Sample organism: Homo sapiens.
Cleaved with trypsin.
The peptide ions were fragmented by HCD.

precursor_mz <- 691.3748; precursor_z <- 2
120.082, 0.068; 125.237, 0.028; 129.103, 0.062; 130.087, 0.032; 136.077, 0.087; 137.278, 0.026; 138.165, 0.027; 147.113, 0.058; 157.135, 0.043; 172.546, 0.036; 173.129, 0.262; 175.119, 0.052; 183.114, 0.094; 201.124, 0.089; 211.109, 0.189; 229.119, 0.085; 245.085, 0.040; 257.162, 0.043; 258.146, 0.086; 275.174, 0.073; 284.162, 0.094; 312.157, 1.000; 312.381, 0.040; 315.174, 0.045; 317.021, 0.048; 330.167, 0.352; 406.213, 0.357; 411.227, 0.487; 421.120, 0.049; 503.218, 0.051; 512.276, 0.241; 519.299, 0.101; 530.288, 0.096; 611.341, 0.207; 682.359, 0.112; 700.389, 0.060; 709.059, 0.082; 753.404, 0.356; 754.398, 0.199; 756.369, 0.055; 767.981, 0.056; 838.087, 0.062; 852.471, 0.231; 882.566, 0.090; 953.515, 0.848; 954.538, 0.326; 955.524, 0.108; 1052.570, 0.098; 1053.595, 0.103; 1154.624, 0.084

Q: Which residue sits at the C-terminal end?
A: Lysine, symbol K.

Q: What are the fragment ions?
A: 129.10 y1-H2O+ | 130.09 y1-NH3+ | 136.08 Y immonium | 147.11 y1+ | 201.12 a2+ | 211.11 b2-H2O+ | 229.12 b2+ | 257.16 y2-H2O+ | 258.15 y2-NH3+ | 275.17 y2+ | 312.16 b3-H2O+ | 330.17 b3+ | 406.21 y3+ | 411.23 b4-H2O+ | 512.28 b5-H2O+ | 519.30 y4+ | 530.29 b5+ | 611.34 b6-H2O+ | 682.36 y5+ | 700.39 b7+ | 753.40 y6+ | 852.47 y7+ | 953.52 y8+ | 1052.57 y9+

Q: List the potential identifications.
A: (ac)-SVTVTVAYLMQK
Confidence in the match: almost certain, 99%

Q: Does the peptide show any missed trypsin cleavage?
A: Zero missed sites.